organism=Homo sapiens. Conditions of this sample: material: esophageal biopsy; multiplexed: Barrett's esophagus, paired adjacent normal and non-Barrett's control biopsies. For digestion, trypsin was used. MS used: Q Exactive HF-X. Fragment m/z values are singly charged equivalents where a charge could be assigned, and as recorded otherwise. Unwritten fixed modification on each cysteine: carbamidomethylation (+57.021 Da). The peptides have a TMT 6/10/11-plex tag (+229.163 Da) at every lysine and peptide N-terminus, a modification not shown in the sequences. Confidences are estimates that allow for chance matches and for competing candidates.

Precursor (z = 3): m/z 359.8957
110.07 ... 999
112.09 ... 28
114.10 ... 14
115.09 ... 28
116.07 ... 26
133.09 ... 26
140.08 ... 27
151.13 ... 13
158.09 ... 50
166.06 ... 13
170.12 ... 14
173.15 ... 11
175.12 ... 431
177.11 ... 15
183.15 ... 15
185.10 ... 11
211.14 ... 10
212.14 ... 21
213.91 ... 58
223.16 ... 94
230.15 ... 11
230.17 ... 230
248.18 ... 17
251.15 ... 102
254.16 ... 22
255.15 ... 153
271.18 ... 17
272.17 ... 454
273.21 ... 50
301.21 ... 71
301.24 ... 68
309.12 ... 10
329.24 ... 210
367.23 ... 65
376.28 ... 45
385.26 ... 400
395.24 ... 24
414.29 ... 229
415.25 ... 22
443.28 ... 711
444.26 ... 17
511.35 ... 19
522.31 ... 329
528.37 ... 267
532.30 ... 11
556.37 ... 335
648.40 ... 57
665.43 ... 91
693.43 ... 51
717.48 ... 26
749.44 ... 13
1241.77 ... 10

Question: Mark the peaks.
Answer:
mz,ion
175.12,y1 +R
272.17,y2 +P
385.26,y3 +L
522.31,y4 +H
749.44,y6 +NL
329.24,b1 +V
443.28,b2 +N
556.37,b3 +L
693.43,b4 +H
158.09,y1-NH3
254.16,y2-H2O
255.15,y2-NH3
301.24,a1
528.37,a3
665.43,a4
183.15,internal-LP-CO
211.14,internal-LP
223.16,internal-LH-CO
251.15,internal-LH
110.07,imm. H
112.09,imm. R-NH3
230.17,intact tag

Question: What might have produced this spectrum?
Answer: VNLHLPR, probability 99%